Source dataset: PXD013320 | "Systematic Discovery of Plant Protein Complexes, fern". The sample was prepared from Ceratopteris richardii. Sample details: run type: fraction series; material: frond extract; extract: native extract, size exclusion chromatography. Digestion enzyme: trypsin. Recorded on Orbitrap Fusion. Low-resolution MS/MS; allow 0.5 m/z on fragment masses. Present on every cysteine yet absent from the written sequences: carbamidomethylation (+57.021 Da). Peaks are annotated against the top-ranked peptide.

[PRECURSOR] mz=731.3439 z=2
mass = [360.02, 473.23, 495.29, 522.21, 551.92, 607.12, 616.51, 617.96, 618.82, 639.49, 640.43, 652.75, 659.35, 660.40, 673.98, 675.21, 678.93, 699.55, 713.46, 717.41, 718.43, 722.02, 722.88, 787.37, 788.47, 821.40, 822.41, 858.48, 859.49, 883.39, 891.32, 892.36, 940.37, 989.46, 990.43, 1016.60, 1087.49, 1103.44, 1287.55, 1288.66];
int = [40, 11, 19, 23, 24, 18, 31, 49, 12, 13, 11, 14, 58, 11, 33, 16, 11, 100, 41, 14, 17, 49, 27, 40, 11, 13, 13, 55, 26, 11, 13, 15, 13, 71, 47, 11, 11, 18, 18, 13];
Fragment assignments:
mz,ion
522.21,y4
659.35,y5
787.37,y6
858.48,y7
989.46,y8
495.29,y8^2
551.92,y9^2
616.51,y10^2
673.98,y11^2
360.02,b3
473.23,b4
940.37,b8
1103.44,b9
1287.55,b11
722.02,p-H2O^2
660.40,y5 isotope
788.47,y6 isotope
859.49,y7 isotope
990.43,y8 isotope
1288.66,b11 isotope
First choice: DDEIMAQHYAIR
Probability: 99%
Mods: none
Elemental formula: C62H96N18O21S
Explained intensity: 59%
Protein's organism: Ceratopteris richardii